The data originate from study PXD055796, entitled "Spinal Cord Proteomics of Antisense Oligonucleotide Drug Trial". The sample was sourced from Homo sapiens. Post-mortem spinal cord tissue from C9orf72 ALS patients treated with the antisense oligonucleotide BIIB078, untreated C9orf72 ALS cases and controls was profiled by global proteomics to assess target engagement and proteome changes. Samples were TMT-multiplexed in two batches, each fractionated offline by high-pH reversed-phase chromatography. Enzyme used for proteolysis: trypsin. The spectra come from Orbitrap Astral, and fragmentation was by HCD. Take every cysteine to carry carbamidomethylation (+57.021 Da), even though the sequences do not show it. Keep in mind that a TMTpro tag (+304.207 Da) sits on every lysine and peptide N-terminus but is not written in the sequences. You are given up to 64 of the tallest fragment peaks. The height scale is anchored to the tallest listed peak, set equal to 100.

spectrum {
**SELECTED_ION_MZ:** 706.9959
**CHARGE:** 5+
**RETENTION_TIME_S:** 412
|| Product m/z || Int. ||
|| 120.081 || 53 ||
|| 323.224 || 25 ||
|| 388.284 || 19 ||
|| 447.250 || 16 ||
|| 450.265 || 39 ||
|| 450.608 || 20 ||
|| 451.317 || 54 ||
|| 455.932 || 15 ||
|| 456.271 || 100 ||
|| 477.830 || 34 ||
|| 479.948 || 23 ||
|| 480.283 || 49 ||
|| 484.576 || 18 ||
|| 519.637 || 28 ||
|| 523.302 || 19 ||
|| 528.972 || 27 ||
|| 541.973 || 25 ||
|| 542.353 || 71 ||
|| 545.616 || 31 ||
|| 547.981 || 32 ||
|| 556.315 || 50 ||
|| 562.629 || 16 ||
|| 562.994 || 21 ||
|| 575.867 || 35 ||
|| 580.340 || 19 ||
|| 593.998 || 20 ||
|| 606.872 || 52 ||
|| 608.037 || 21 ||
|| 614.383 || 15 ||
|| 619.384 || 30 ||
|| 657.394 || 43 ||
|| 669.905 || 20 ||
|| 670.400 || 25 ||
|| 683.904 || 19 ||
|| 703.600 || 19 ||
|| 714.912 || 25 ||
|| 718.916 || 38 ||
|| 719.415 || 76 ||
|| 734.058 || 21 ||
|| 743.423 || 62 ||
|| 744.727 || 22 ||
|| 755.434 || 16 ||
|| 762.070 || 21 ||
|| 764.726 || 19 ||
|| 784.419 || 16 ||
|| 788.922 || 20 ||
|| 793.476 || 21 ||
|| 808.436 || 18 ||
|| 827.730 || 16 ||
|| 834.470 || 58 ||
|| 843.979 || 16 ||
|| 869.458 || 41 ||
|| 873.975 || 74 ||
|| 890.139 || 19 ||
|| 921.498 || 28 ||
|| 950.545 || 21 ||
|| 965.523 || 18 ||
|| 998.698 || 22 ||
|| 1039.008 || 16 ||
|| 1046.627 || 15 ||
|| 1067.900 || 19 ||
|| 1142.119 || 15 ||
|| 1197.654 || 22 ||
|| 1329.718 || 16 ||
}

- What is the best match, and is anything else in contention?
  KLYHSEAFTVNFGDTEEAKK
Assignment confidence: almost certain
Not ruled out: -

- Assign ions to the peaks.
  120.081 is imm F | 451.317 is y1 | 456.271 is b6³⁺ | 477.830 is y3²⁺ | 479.948 is b7³⁺ | 528.972 is b8³⁺ | 542.353 is y4²⁺ | 575.867 is b4²⁺ | 606.872 is y5²⁺ | 619.384 is b5²⁺ | 657.394 is y6²⁺ | 683.904 is b6²⁺ | 703.600 is precursor-NH3⁵⁺ | 714.912 is y7²⁺ | 719.415 is b7²⁺ | 743.423 is y8²⁺ | 808.436 is y9-NH3²⁺ | 834.470 is b9-H2O²⁺ | 873.975 is y10²⁺ | 965.523 is y12-NH3²⁺